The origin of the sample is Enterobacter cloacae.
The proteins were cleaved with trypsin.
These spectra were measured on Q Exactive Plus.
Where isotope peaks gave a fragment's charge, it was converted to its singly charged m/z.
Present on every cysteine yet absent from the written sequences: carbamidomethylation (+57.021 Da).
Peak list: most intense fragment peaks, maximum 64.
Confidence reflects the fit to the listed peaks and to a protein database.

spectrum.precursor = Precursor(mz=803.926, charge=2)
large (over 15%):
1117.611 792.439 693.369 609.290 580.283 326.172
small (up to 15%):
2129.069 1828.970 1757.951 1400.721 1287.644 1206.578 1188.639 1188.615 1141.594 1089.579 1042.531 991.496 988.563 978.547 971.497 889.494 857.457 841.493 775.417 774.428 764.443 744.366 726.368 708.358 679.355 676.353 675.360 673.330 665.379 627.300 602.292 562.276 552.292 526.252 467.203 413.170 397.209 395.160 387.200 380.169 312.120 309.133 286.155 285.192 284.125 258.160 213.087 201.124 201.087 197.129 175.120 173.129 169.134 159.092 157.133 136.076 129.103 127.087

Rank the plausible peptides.
GNHASLIVPVEAETVA (0.99)

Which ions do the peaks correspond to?
y_15 2+ 775.42, b_3 309.13, b_4 380.17, b_5 467.20, b_6 580.28, b_7 693.37, b_8 792.44, b_9 889.49, b_10 988.56, b_11 1117.61, b_12 1188.64, b_6-H2O 562.28, b_7-H2O 675.36, b_7-NH3 676.35, b_8-H2O 774.43, b_14-H2O 1400.72, a_6 552.29, a_7 665.38, a_8 764.44, internal VP-CO 169.13, internal SL-CO 173.13, internal VP 197.13, internal EA 201.09, internal SL 201.12, internal PVE 326.17, internal PVEA 397.21, internal PVEAE 526.25, internal PVEAET 627.30

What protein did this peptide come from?
Cold shock-like protein CspD (cspD, A0A0A6F315), residues 58 to 73.

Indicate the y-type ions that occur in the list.
y15.